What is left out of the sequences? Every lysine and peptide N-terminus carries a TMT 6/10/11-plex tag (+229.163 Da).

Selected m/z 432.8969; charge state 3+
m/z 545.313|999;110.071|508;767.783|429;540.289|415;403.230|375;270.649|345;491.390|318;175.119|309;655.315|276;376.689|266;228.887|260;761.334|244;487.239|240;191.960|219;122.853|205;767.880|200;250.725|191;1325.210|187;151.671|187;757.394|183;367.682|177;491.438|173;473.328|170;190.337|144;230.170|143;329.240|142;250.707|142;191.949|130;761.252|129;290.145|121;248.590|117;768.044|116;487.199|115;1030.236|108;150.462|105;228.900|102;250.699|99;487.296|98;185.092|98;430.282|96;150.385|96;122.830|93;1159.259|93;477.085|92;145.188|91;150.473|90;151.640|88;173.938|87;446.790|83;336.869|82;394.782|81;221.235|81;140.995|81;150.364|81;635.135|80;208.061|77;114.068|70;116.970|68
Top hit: VTDPDHLDR
Certainty: very strong
Other contenders: nothing close
Backbone bonds with an ion: 8 of 8
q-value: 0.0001
Neutral mass: 1295.669 Da
Fragment matches: {"175.119": "y1", "290.145": "y2", "403.230": "y3", "540.289": "y4", "270.649": "y4^2", "655.315": "y5", "376.689": "y6^2", "329.240": "b1", "430.282": "b2", "545.313": "b3", "757.394": "b5", "367.682": "y6-18^2", "110.071": "imm. H", "230.170": "whole tag"}

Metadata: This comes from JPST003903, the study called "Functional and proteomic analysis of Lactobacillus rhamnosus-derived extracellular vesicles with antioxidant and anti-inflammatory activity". The material is from Lacticaseibacillus rhamnosus. Sample conditions: strain: BS-Pro-8 (KCTC 15876BP); material: bacterial vesicles (extracellular vesicles and cell-derived vesicles, pooled); method: TMT 6-plex, nano-LC C18, Orbitrap Exploris 480; tmt channels: extracellular vesicles and cell-derived vesicles. Protease used: trypsin. MS/MS fragmentation: HCD.